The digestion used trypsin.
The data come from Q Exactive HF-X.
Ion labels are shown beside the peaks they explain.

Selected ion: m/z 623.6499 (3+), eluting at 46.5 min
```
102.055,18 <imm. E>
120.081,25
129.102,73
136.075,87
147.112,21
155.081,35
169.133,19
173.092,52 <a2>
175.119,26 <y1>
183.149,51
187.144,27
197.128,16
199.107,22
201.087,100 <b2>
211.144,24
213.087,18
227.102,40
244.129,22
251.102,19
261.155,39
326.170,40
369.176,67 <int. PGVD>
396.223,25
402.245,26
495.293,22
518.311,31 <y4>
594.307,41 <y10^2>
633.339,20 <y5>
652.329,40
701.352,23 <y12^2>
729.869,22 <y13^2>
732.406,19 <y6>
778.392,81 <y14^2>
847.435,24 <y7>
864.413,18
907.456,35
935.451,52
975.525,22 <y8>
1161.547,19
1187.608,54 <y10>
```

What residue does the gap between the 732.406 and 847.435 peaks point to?
The residue matching the gap of 115.029 is aspartate (D), residue mass 115.027.

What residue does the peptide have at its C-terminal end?
That is arginine (R).

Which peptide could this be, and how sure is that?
{"AELPGVDPDKDVDIMVR": "high, 99%"}

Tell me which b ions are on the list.
b2.

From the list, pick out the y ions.
y1, y4, y5, y6, y7, y8, y10, y12, y13 and y14.